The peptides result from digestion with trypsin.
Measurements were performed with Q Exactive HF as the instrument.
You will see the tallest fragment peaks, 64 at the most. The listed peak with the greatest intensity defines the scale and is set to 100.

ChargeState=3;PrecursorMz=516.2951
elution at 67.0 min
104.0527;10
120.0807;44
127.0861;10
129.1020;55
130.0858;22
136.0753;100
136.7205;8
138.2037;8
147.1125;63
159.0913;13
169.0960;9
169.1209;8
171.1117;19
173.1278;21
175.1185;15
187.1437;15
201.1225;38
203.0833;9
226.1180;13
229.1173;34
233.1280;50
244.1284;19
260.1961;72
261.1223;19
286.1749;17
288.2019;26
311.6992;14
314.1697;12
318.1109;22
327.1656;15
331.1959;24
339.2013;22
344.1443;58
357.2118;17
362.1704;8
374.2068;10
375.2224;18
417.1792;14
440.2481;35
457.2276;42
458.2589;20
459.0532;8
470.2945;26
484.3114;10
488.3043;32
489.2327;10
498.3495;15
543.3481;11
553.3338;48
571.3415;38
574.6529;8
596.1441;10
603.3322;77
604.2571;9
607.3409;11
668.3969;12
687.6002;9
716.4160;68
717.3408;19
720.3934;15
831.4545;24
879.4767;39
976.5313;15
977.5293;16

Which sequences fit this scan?
DKLITPYLDLDIK 99%

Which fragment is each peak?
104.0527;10 ?
120.0807;44 ?
127.0861;10 ?
129.1020;55 y(1)-H2O
130.0858;22 y(1)-NH3
136.0753;100 Y immonium
136.7205;8 ?
138.2037;8 ?
147.1125;63 y(1)
159.0913;13 ?
169.0960;9 ?
169.1209;8 ?
171.1117;19 ?
173.1278;21 ?
175.1185;15 ?
187.1437;15 ?
201.1225;38 int LD-CO
203.0833;9 ?
226.1180;13 b(2)-H2O
229.1173;34 int LD
233.1280;50 int PY-CO
244.1284;19 b(2)
260.1961;72 y(2)
261.1223;19 int PY
286.1749;17 b(5)^2
288.2019;26 ?
311.6992;14 ?
314.1697;12 ?
318.1109;22 ?
327.1656;15 ?
331.1959;24 ?
339.2013;22 b(3)-H2O
344.1443;58 int DLD
357.2118;17 b(3)
362.1704;8 int TPY
374.2068;10 int PYL
375.2224;18 y(3)
417.1792;14 ?
440.2481;35 ?
457.2276;42 int LDLD
458.2589;20 ?
459.0532;8 ?
470.2945;26 b(4)
484.3114;10 ?
488.3043;32 y(4)
489.2327;10 int PYLD
498.3495;15 ?
543.3481;11 a(5)
553.3338;48 b(5)-H2O
571.3415;38 b(5)
574.6529;8 ?
596.1441;10 ?
603.3322;77 y(5)
604.2571;9 ?
607.3409;11 ?
668.3969;12 b(6)
687.6002;9 ?
716.4160;68 y(6)
717.3408;19 int PYLDLD
720.3934;15 ?
831.4545;24 b(7)
879.4767;39 y(7)
976.5313;15 y(8)
977.5293;16 y(8) iso1